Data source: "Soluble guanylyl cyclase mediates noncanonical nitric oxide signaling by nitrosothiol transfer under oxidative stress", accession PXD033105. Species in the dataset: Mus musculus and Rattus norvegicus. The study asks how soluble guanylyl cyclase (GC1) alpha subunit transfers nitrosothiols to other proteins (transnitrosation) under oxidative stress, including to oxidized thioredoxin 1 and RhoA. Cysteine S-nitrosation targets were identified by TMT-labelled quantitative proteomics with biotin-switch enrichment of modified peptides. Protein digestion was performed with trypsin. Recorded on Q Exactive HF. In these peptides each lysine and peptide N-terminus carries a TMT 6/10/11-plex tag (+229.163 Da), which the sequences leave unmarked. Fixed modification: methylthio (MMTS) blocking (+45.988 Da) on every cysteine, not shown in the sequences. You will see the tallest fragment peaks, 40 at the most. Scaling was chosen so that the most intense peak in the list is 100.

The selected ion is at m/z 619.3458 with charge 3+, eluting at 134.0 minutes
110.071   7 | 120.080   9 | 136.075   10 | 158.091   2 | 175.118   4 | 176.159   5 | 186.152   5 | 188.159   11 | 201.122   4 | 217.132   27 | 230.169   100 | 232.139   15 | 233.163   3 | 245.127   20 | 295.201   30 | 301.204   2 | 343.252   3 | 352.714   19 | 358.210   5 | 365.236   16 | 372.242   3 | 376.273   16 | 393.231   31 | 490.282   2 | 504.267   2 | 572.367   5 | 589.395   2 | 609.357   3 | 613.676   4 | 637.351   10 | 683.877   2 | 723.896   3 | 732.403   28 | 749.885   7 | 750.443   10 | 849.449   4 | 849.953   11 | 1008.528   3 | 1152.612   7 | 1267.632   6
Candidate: YPFIVTSDDGRK - near certain
PTMs: only the fixed ones
Chemical formula: C79[13C]8H136N18[15N]2O24
Bonds covered: 7 of 11
Source protein: 5'-nucleotidase (Nt5e, P21588)
Organism: Rattus norvegicus
Order not shown by the fragments: I4-V5, T6-D8, G10-R11
Ions assigned:
m/z 230.169: cleaved tag
m/z 393.231: b1
m/z 295.201: y3 2+
m/z 732.403: y11 2+
m/z 217.132: int. PF-CO
m/z 245.127: int. PF
m/z 352.714: y4 2+
m/z 365.236: a1
m/z 376.273: y1
m/z 136.075: Y immonium
m/z 637.351: b3
m/z 120.080: F immonium
m/z 1152.612: b8
m/z 1267.632: b9
m/z 358.210: int. PFI
m/z 572.367: y3-NH3
m/z 201.122: int. VT
m/z 613.676: precursor-NH3 3+
m/z 723.896: y11-NH3 2+
m/z 609.357: a3
m/z 490.282: b2
m/z 683.877: y10 2+
m/z 504.267: y7 2+
m/z 589.395: y3